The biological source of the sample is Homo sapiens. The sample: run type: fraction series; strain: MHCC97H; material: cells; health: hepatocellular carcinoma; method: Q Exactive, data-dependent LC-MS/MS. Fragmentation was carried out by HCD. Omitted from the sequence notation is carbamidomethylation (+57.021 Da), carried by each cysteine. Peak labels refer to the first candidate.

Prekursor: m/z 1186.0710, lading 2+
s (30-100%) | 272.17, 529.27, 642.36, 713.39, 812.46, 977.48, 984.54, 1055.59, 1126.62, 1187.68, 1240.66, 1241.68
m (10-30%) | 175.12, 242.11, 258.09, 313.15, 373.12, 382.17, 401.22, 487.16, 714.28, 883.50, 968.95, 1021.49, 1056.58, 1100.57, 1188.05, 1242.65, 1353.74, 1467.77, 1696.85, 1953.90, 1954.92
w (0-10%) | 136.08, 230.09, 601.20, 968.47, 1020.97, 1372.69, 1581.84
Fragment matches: 175.12: y1 +R; 272.17: y2 +P; 401.22: y3 +E; 529.27: y4 +Q; 642.36: y5 +L; 713.39: y6 +A; 812.46: y7 +V; 883.50: y8 +A; 984.54: y9 +T; 1055.59: y10 +A; 1126.62: y11 +A; 1240.66: y12 +N; 1353.74: y13 +I; 1467.77: y14 +N; 1581.84: y15 +N; 1696.85: y16 +N[Deamidated]; 977.48: y18++ +PC; 1020.97: y19++ +S; 968.47: y18-H2O++; 968.95: y18-NH3++; 242.11: b3-H2O; 313.15: b4-H2O; 1953.90: b20-NH3; 230.09: internal-PC-CO; 258.09: internal-PC; 373.12: internal-PCN[Deamidated]; 487.16: internal-PCN[Deamidated]N; 601.20: internal-PCN[Deamidated]NN; 714.28: internal-PCN[Deamidated]NNI
First choice: ASTASPCN[Deamidated]NNINAATAVALQEPR (90%) / ASTASPCNNN[Deamidated]INAATAVALQEPR (5%)
Formula: C96H159N31O37S
Monoisotopic mass: 2370.1234 Da
Source protein: La-related protein 4 (LARP4, Q71RC2)
Position in protein: 593-615
Organism: Homo sapiens